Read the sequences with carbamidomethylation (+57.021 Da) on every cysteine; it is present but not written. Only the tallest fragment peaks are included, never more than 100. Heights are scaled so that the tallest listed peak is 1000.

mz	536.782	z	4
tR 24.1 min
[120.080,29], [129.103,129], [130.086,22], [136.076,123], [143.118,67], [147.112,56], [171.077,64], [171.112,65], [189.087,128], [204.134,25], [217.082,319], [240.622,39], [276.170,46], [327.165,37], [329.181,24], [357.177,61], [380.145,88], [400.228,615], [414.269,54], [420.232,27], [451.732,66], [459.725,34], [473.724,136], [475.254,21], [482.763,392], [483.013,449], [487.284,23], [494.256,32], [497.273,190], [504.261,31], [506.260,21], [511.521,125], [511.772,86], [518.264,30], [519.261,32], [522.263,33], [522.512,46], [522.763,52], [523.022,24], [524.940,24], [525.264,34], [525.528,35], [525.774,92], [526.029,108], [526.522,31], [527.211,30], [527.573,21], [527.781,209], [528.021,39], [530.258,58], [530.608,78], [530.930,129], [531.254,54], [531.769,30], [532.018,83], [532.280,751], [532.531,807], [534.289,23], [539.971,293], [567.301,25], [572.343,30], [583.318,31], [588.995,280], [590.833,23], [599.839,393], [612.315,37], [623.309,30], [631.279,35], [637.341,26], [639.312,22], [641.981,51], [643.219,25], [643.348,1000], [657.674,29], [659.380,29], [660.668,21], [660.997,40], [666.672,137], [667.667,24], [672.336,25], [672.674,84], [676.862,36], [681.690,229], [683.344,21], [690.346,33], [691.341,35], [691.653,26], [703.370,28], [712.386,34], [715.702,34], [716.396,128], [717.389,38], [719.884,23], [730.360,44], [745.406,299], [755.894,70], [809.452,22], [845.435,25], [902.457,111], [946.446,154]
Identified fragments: [(120.080, "immonium F"), (129.103, "y1-H2O"), (130.086, "y1-NH3"), (136.076, "immonium Y"), (147.112, "y1"), (189.087, "a2"), (217.082, "b2"), (276.170, "internal-FK"), (380.145, "b3"), (400.228, "y10+++"), (473.724, "b8++"), (482.763, "y16++++"), (483.013, "y16++++ 13C"), (487.284, "y8++"), (497.273, "y13+++"), (511.521, "y17++++"), (511.772, "y17++++ 13C"), (527.211, "b4"), (532.280, "p-H2O++++"), (532.531, "p-H2O++++ 13C"), (539.971, "y14+++"), (588.995, "y15+++"), (590.833, "y10-H2O++"), (599.839, "y10++"), (612.315, "b16+++"), (643.348, "y16+++"), (666.672, "b17+++"), (681.690, "y17+++"), (745.406, "y13++"), (809.452, "y14++"), (946.446, "b8")]
Call: TDYFKPGHPQALRVHSYK (firm)
Chemical formula: C99H146N28O26
Calculated monoisotopic mass: 2143.0963 Da
Cleavages seen: 9 of 17

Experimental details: Sample conditions: run type: standard. MS2 fragmentation method: HCD. Material: synthetic peptides.